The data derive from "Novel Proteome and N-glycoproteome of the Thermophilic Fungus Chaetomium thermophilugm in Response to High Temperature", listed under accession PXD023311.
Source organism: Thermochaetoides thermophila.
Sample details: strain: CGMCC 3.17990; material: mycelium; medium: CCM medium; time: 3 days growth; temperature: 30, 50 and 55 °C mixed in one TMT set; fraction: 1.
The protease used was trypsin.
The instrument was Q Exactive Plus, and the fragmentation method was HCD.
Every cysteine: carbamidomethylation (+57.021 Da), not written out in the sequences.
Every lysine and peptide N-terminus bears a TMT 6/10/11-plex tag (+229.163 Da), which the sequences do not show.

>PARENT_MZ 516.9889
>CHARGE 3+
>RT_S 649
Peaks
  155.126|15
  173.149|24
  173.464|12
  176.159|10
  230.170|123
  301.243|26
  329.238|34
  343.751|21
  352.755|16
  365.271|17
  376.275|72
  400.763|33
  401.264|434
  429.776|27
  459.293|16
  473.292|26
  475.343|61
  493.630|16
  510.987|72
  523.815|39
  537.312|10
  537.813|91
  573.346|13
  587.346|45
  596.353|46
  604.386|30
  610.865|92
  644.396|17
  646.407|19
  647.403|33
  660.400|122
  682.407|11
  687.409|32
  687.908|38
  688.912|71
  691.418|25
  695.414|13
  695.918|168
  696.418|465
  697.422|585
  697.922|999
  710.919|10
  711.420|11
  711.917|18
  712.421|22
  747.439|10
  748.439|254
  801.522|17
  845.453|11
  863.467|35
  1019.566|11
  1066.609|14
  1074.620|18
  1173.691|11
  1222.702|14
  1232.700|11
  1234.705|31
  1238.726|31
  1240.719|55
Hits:
  VKDGSEVK 99%
PTMs: only the fixed ones
Calculated monoisotopic mass: 1547.9491 Da
Mass error: -2.8 ppm
Matched intensity: 33%
Bonds covered: 7 of 7
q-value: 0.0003
Source protein: Pyruvate carboxylase (CTHT_0073000, G0SHQ5)
Location: 1134-1141
Organism: Chaetomium thermophilum
Precursor neutral mass: 1547.945 Da
Order not shown by the fragments: none
Matched peaks: b3++ at 401.264; y5 at 748.439; intact tag at 230.170; y7++ at 610.865; b6++ at 537.813; y1 at 376.275; parent-H2O+++ at 510.987; y2 at 475.343; b7++ at 587.346; y6 at 863.467; b1 at 329.238; y3 at 604.386; b4++ at 429.776; b5++ at 473.292; a1 at 301.243; y4 at 691.418; b2++ at 343.751; b6 at 1074.620; b3 at 801.522; y6-H2O at 845.453; b7 at 1173.691